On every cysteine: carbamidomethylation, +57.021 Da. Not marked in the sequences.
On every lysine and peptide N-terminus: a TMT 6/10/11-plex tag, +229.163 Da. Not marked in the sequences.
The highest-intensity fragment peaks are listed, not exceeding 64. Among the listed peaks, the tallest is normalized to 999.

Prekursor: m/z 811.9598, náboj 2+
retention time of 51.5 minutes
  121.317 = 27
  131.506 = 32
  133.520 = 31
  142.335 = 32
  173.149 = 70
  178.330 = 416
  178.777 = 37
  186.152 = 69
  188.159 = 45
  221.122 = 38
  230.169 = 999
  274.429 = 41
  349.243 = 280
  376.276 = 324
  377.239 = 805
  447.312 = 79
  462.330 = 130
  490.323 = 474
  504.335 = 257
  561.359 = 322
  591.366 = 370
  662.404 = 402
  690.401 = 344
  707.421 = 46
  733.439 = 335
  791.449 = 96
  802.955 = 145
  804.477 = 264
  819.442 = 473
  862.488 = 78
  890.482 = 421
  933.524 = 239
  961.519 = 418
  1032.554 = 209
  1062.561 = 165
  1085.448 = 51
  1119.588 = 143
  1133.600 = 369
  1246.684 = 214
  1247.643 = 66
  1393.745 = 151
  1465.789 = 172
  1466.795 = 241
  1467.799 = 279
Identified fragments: y_1 376.276 | y_2 447.312 | y_3 504.335 | y_4 591.366 | y_5 662.404 | y_6 733.439 | y_7 804.477 | y_8 933.524 | y_9 1062.561 | y_10 1133.600 | y_11 1246.684 | b_1 377.239 | b_2 490.323 | b_3 561.359 | b_4 690.401 | b_5 819.442 | b_6 890.482 | b_7 961.519 | b_8 1032.554 | b_9 1119.588 | b_11 1247.643 | a_1 349.243 | a_2 462.330 | a_5 791.449 | a_6 862.488 | p-H2O²⁺ 802.955 | tag ion 230.169
Top hit: FIAEEAAASGAK
Conf.: almost certain, 99%
Elemental formula: C67[13C]8H121N15[15N]2O22
Precursor error: -1.9 ppm
Share of listed intensity explained: 83%
Bonds covered: 11 of 11
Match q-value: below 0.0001
Protein: Inositol monophosphatase 2 (IMPA2, O14732)
Observed mass: 1621.905 Da

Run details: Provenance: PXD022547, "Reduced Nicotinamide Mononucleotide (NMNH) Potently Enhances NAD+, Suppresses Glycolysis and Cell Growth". Material from Homo sapiens was analysed. Sample details: material: cultured cells. Protease: trypsin. Fragmentation was carried out by HCD, with Orbitrap Fusion Lumos as the instrument.